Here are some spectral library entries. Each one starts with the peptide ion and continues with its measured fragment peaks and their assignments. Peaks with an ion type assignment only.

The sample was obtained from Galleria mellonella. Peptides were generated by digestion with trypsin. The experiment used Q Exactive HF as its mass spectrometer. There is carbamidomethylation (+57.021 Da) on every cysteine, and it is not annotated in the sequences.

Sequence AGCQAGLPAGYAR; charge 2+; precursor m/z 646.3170
200.103	4	QA internal
218.060	4	GC internal
226.120	5	PAG internal
242.150	4	AGL internal
246.156	4	y2
261.102	5	a3
289.097	26	b3
317.668	3	y6++
346.119	4	GCQ internal
389.181	4	PAGY internal
400.129	3	b4-NH3
417.156	6	b4
460.217	4	PAGYA internal
466.240	6	y4
488.194	3	b5
537.273	5	y5
617.306	8	y6-NH3
634.332	100	y6
637.309	6	precursor-H2O++
641.273	3	b7-NH3
747.412	11	y7
804.438	63	y8
875.475	44	y9
986.515	7	y10-NH3
1003.531	11	y10
Reliability: very strong, 99%